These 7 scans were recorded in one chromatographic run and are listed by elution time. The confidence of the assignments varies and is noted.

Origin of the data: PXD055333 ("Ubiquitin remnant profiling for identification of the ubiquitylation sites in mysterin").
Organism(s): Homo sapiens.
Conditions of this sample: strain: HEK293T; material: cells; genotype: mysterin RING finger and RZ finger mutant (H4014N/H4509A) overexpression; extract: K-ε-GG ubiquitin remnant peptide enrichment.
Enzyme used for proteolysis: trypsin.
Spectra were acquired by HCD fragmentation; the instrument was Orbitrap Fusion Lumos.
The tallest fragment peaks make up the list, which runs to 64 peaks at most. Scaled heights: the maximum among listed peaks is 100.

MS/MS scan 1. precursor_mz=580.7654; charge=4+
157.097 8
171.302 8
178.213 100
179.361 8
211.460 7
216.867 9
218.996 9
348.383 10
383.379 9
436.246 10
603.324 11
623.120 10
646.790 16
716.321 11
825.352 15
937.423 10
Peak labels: y5 (603.324), y11++ (646.790), y15++ (825.352), b2 (157.097), y16-H2O++ (937.423)
Likeliest peptide: GVSGQK[GG]DGGQTESNEEGKENR, 0.60

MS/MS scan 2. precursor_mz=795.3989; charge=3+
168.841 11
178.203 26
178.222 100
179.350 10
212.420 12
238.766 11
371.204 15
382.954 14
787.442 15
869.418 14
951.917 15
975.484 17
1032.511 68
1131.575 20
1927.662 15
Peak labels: y11 (975.484), y12 (1032.511), y13 (1131.575), b3 (371.204), b17-H2O++ (869.418)
Likeliest peptide: AGK[GG]PAC[Carbamidomethyl]ALC[Carbamidomethyl]PLVGGTSTGGPATAR, 0.60

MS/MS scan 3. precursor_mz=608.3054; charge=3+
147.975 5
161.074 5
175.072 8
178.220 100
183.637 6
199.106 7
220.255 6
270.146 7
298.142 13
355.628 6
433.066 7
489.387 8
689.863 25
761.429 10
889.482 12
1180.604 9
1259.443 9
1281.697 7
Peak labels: y5 (761.429), y6 (889.482), y8 (1180.604), y10++ (689.863), b3-H2O (298.142), a2 (175.072)
Likeliest peptide: DSLEPTYQQLQK[GG]MK, 0.80; or DSLEPTYQQLQKMK[GG], 0.10
The peaks do not settle the modification site.

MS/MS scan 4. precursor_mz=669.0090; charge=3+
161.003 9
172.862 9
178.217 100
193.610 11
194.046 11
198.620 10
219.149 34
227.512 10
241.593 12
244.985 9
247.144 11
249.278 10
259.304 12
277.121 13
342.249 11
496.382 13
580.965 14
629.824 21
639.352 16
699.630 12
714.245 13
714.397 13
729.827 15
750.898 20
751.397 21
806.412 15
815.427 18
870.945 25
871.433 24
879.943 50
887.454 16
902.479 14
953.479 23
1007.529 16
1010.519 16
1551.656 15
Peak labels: y10++ (629.824), y11++ (750.898), y12++ (815.427), y13++ (879.943), y14++ (953.479), b2 (247.144), y12-H2O++ (806.412), y13-H2O++ (870.945), y13-NH3++ (871.433), a2 (219.149), y11++ isotope (751.397)
Likeliest peptide: VFEEK[GG]TQHLQELFSR, 0.90

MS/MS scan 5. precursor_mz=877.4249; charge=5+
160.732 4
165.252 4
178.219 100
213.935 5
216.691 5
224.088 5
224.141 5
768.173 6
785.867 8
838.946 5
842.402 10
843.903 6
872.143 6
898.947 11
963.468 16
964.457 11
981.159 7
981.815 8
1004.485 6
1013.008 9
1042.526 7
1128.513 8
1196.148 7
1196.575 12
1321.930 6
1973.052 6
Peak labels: y13++ (785.867), y14++ (842.402), y15++ (898.947), y16++ (963.468), y17++ (1013.008), y25+++ (1004.485), b11 (1128.513)
Likeliest peptide: QDQVLDVSGADMLAK[GG]SIANC[Carbamidomethyl]QVELLENC[Carbamidomethyl]GHSVVMERPR, 0.60

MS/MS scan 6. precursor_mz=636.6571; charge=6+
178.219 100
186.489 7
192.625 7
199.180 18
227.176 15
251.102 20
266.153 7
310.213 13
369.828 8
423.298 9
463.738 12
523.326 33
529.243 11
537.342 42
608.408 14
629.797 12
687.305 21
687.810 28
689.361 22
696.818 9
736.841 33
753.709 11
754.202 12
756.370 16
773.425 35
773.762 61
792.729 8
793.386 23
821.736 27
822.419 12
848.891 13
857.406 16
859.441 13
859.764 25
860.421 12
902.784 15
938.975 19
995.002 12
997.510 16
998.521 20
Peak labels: y10++ (629.797), y11++ (687.305), y12++ (736.841), y13++ (793.386), y14++ (857.406), y20+++ (792.729), y21+++ (821.736), y22+++ (859.441), b4 (529.243), b6 (756.370), b8++ (463.738), b9 (997.510), b18++ (995.002), y14-NH3++ (848.891), a2 (251.102), y11++ isotope (687.810), b9 isotope (998.521)
Likeliest peptide: DYIHINIGALELSANHNILQIVDVC[Carbamidomethyl]HDVEKDEK, 0.90

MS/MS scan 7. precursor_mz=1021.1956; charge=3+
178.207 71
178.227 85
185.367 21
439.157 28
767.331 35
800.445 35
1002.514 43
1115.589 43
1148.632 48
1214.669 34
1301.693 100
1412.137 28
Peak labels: y8 (800.445), y10 (1002.514), y11 (1115.589), y12 (1214.669), y13 (1301.693), b6 (767.331)
Likeliest peptide: FMC[Carbamidomethyl]SQLPNQVLK[GG]SISVIDSPGILSGEK, 0.60